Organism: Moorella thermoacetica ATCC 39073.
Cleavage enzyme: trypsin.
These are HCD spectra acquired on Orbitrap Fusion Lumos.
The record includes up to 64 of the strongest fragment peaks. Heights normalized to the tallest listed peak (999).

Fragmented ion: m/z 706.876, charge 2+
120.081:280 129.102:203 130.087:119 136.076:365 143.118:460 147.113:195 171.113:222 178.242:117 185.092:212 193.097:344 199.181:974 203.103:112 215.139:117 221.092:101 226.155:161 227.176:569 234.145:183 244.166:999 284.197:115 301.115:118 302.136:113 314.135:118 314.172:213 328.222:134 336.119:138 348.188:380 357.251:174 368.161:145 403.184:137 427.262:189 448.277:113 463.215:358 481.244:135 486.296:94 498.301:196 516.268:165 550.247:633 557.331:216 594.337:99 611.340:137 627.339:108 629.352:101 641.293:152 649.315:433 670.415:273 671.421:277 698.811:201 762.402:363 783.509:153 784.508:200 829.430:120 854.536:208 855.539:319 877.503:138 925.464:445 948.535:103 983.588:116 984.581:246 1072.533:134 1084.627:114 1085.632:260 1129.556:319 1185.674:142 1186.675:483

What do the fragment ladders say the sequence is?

For precursor m/z 706.876 and charge 2+: neutral mass 1411.737 Da.

The y series goes from the C-terminus, and its starting value is water plus a proton (19.018):
y1 147.113: +128.095 = K
y2 234.145: +87.032 = S
y? 348.188: +114.043 = a mass that would fit N, or G + G
y? 463.215: +115.027 = D
y? 550.247: +87.032 = S
y? 649.315: +99.068 = V
y? 762.402: +113.087 = L/I
y? 925.464: +163.062 = Y
y? 1072.533: +147.069 = F
y? 1129.556: +57.023 = G
From the last y ion to the intact peptide (MH+): 283.19 = residues not identified by this step

Starting from a proton (1.007), the b series reads from the N-terminus:
b2 171.113: +170.106 = a gap (could be A + V, or G + L/I, in either order)
b3 284.197: +113.084 = L/I

That gives <170.106>LGFYLVSD<114.043>SK; these steps do not settle the rest. Any L could be I.

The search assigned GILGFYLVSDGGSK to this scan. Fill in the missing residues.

The gap of 170.106 is GI, calculated 170.106.
The gap of 114.043 is GG, calculated 114.043.
Its calculated mass is 1411.735 Da, and the precursor gives 1411.737.

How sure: 0.99
Ion assignments: 120.08 imm(F), 129.10 y1-H2O, 130.09 y1-NH3, 136.08 imm(Y), 143.12 a2, 147.11 y1, 171.11 b2, 234.15 y2, 284.20 b3, 302.14 int(VSD), 348.19 y4, 368.16 int(GFY), 463.22 y5, 481.24 int(LGFY), 550.25 y6, 649.32 y7, 762.40 y8, 925.46 y9, 1072.53 y10, 1129.56 y11